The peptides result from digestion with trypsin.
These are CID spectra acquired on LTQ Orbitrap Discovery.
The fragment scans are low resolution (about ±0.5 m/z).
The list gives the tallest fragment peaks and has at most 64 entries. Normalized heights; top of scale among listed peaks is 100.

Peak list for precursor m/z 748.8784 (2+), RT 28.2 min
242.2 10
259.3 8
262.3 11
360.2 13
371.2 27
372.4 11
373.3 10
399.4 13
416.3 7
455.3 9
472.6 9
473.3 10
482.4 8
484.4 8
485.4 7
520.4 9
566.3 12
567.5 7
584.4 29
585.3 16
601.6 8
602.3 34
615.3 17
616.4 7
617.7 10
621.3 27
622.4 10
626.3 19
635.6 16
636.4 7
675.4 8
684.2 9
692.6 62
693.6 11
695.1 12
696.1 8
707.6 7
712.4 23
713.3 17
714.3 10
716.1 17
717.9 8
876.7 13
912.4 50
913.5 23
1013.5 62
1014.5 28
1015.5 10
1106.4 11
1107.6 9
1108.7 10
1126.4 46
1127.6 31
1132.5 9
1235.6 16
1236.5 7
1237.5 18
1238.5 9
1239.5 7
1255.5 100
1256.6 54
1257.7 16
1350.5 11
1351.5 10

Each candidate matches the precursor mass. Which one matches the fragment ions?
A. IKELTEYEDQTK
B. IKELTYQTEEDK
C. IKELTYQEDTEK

Pick B, IKELTYQTEEDK.

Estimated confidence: high
Peak assignments: 1255.5: y(10), 1013.5: y(8), 692.6: y(11) 2+, 1256.6: y(10) isotope, 912.4: y(7), 1126.4: y(9), 1127.6: y(9) isotope, 1014.5: y(8) isotope, 621.3: y(5), 371.2: b(3), 913.5: y(7) isotope, 1237.5: y(10)-H2O, 1235.6: b(10), 1350.5: b(11), 262.3: y(2), 1106.4: b(9), 622.4: y(5) isotope, 242.2: b(2), 1351.5: b(11) isotope, 1107.6: b(9) isotope, 520.4: y(4), 1238.5: y(10)-H2O isotope, 484.4: b(4), 1236.5: b(10) isotope